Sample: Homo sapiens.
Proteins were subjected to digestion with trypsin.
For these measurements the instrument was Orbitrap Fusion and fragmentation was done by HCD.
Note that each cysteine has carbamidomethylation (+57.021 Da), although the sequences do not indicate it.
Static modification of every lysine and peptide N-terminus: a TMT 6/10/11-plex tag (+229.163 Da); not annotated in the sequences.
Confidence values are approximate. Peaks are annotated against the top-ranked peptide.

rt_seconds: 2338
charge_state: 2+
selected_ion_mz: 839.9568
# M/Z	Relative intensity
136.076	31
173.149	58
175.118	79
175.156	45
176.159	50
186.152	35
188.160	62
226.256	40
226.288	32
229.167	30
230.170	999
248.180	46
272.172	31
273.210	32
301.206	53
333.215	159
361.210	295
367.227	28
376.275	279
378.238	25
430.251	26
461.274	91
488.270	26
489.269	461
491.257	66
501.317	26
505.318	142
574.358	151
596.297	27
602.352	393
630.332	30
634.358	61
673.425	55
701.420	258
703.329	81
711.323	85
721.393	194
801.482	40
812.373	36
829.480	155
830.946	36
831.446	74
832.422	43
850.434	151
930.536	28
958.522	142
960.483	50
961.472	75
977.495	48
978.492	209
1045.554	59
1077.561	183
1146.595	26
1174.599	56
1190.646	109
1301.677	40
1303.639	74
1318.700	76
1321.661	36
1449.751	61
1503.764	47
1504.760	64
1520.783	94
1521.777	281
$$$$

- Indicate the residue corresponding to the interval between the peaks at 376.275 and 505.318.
  With a residue mass of 129.043, glutamate (E) matches the gap of 129.043.

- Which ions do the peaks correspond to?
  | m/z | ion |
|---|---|
| 376.275 | y(1) +K |
| 505.318 | y(2) +E |
| 634.358 | y(3) +E |
| 721.393 | y(4) +S |
| 850.434 | y(5) +E |
| 978.492 | y(6) +Q |
| 1077.561 | y(7) +V |
| 1190.646 | y(8) +L |
| 1318.700 | y(9) +Q |
| 361.210 | b(1) +M |
| 489.269 | b(2) +Q |
| 602.352 | b(3) +L |
| 701.420 | b(4) +V |
| 829.480 | b(5) +Q |
| 958.522 | b(6) +E |
| 1045.554 | b(7) +S |
| 1174.599 | b(8) +E |
| 1303.639 | b(9) +E |
| 832.422 | y(5)-H2O |
| 960.483 | y(6)-H2O |
| 961.472 | y(6)-NH3 |
| 1301.677 | y(9)-NH3 |
| 333.215 | a(1) |
| 461.274 | a(2) |
| 574.358 | a(3) |
| 673.425 | a(4) |
| 801.482 | a(5) |
| 1146.595 | a(8) |
| 830.946 | p-H2O(2+) |
| 831.446 | p-NH3(2+) |
| 230.170 | tag ion |

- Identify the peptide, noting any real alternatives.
    MQLVQESEEK [99%]

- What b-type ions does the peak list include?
  b1, b2, b3, b4, b5, b6, b7, b8 and b9.

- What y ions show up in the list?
  y1, y2, y3, y4, y5, y6, y7, y8 and y9.

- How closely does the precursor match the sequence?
  Since the calculated m/z is 839.9579, the error works out to -1.4 ppm.